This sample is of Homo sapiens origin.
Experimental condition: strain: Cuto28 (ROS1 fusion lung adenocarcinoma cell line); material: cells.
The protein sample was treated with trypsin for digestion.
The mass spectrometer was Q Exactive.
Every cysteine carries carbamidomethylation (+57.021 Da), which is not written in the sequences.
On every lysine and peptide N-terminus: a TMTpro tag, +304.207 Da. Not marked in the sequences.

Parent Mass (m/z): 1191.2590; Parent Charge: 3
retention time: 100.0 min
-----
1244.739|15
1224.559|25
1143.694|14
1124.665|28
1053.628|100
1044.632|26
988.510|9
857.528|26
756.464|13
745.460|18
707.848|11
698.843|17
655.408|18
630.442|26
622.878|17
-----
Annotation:
  655.408 y3
  756.464 y4
  988.510 b5
  1053.628 y7
  1124.665 y8
Top candidate: VDLIY[Phospho]QNTTAMTIY[Phospho]ENLAPVTTFGK
ID confidence: 0.35
Next best: VDLIY[Phospho]QNT[Phospho]TAMTIYENLAPVTTFGK, 0.10; VDLIY[Phospho]QNTT[Phospho]AMTIYENLAPVTTFGK, 0.05; VDLIY[Phospho]QNTTAMT[Phospho]IYENLAPVTTFGK, 0.05
Too few site-determining ions to place the modification firmly.